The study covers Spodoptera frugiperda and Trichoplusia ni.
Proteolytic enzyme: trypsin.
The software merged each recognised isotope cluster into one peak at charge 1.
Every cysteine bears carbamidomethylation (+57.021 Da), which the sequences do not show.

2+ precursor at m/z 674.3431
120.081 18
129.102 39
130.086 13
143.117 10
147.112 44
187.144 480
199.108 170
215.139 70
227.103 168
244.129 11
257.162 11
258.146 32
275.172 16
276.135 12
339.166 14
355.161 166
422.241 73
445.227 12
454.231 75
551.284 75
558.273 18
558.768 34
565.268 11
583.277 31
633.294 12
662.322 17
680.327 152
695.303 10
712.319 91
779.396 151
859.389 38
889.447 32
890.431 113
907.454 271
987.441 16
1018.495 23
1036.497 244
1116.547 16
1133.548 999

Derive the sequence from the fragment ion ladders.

Precursor neutral mass is 1346.672 Da (m/z 674.3431, charge state 2+).

In the y series, reading runs from the C-terminus and begins at water plus a proton (19.018):
y1 147.112: +128.094 = K
y2 275.172: +128.060 = Q
y3 422.241: +147.069 = F
y4 551.284: +129.043 = E
y5 680.327: +129.043 = E
y6 779.396: +99.069 = V
y7 907.454: +128.058 = Q
y8 1036.497: +129.043 = E
y9 1133.548: +97.051 = P
MH+ - last y ion: 214.13 = a gap (could be L/I + T, in either order)

That gives [gap 214.13]PEQVEEFQK; these steps do not settle the rest.

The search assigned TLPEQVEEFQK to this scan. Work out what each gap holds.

214.13: TL, 214.132 by calculation
The whole peptide comes to 1346.672 Da, against 1346.672 measured.

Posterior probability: 99%
Ions assigned: y9 (1133.55) | a2 (187.14) | y7 (907.45) | y8 (1036.50) | int. PE-CO (199.11) | int. PE (227.10) | int. PEQ (355.16) | y5 (680.33) | y6 (779.40) | y7-NH3 (890.43) | int. PEQVEE (712.32) | y4 (551.28) | y7²⁺ (454.23) | y3 (422.24) | b2 (215.14) | y1 (147.11) | y1-H2O (129.10) | y9-NH3²⁺ (558.77) | y2-NH3 (258.15) | y7-H2O (889.45) | int. PEQVE (583.28) | y8-H2O (1018.50) | y9-H2O²⁺ (558.27) | imm. F (120.08) | y5-H2O (662.32) | y2 (275.17) | y1-NH3 (130.09) | y7-H2O²⁺ (445.23) | int. FQ (276.14) | y2-H2O (257.16)